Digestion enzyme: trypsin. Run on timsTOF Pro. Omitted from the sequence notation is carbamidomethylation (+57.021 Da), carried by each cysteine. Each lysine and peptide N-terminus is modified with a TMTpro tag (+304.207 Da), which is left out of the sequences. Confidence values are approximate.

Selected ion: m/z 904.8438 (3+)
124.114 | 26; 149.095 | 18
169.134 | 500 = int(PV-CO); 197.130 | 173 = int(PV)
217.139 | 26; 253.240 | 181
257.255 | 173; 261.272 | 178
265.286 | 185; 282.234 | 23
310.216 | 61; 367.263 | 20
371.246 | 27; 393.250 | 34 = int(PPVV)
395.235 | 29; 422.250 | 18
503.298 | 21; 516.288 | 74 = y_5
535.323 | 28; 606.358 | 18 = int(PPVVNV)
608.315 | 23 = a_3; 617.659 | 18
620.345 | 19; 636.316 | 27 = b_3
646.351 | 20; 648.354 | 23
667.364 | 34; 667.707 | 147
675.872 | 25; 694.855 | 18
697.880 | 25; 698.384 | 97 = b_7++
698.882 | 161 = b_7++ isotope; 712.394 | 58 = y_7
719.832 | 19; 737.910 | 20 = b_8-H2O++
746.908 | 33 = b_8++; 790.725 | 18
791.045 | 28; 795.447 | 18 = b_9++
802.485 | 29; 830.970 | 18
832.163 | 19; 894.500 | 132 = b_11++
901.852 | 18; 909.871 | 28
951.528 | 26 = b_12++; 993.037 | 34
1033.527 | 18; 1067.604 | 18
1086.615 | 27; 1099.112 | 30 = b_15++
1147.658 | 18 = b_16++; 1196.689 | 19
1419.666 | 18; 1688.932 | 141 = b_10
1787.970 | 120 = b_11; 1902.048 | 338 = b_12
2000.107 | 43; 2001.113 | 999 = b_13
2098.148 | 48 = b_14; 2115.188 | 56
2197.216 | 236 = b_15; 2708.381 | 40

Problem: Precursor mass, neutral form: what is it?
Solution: The neutral mass is 2711.510 Da, from (m/z − 1.00728) × 3.

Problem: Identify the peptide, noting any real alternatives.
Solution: DSEKPETPPVVNVPVPVLMG
Conf.: confident, 99%